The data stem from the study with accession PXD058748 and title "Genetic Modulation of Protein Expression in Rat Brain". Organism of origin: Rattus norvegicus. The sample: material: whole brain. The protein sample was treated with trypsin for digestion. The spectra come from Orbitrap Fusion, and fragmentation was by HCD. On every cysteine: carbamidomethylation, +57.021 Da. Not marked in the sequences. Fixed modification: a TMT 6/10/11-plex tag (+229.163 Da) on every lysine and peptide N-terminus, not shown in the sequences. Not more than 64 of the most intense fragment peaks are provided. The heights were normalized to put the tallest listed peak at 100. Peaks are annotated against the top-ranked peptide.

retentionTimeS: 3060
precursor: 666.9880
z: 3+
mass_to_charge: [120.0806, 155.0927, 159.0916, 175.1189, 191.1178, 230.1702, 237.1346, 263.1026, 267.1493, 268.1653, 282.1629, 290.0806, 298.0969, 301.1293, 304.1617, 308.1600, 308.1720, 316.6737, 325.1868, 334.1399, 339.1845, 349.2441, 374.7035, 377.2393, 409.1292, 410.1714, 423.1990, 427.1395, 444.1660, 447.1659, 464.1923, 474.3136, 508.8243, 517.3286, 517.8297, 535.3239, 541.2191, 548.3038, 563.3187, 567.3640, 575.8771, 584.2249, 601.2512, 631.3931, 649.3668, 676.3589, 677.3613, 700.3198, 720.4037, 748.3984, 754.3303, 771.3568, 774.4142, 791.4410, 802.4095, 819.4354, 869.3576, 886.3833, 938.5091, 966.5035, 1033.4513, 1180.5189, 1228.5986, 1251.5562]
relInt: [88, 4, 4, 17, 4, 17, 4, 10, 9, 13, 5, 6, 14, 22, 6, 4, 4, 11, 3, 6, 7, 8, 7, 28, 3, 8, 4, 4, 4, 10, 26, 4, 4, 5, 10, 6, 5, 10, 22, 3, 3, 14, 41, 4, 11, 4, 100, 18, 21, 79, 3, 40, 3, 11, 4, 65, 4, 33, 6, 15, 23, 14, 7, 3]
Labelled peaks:
120.0806 imm(F)
159.0916 imm(W)
175.1189 y1
230.1702 whole tag
237.1346 internal VH
263.1026 internal FD
290.0806 internal CE
298.0969 internal HC
301.1293 y4++
304.1617 y2
308.1720 internal AVH
334.1399 internal FDA
349.2441 a1
377.2393 b1
409.1292 internal HCE-H2O
410.1714 internal FFD
423.1990 internal DAVH
427.1395 internal HCE
447.1659 y3-NH3
464.1923 y3
535.3239 a2
563.3187 b2
584.2249 y4-NH3
601.2512 y4
649.3668 a3
677.3613 b3
700.3198 y5
720.4037 a4
748.3984 b4
754.3303 y6-NH3
771.3568 y6
791.4410 a5
802.4095 b5-NH3
819.4354 b5
869.3576 y7-NH3
886.3833 y7
938.5091 a6
966.5035 b6
1033.4513 y8
1180.5189 y9
1228.5986 b8
1251.5562 y10
Candidate sequences: {"FWNAAFFDAVHCER": "99%"}
Formula: C90[13C]4H128N23[15N]O23S; Share of listed intensity explained: 87%; Backbone bonds with an ion: 13 of 13; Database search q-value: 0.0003; Protein: SBF1/SBF2 domain-containing protein (6430548M08Rikl, A6IZL7); Position in protein: 302-315; Order taken from the database: none